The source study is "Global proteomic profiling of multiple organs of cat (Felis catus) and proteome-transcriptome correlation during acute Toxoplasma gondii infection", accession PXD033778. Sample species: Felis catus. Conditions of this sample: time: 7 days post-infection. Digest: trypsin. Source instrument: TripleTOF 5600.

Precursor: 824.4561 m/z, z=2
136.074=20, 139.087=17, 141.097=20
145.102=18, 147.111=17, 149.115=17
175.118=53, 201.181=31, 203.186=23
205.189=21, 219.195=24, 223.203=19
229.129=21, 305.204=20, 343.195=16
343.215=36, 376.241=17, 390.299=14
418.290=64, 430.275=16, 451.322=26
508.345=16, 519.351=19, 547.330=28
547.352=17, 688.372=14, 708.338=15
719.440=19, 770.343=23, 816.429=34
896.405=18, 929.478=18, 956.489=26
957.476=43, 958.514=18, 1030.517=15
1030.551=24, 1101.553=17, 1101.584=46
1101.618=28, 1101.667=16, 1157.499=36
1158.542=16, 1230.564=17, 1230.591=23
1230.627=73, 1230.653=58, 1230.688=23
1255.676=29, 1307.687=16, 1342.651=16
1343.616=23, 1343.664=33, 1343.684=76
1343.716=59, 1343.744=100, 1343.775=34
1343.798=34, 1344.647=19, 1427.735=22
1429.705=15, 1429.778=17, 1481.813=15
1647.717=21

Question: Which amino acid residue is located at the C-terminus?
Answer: It is arginine (R).

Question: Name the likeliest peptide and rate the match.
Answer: (itraq8)-LEATLQEEAAIR [99%]

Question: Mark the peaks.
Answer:
175.118 y1
430.275 y4
688.372 y6
816.429 y7
1030.551 y9
1101.584 y10
1230.627 y11
418.290 b1
547.330 b2
1343.684 b10-NH3
390.299 a1
519.351 a2
343.195 int(TLQ)

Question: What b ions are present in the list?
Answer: b1 and b2.

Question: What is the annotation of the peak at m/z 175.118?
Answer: What appears at m/z 175.118 is y1, namely the last residue (R), charge 1+.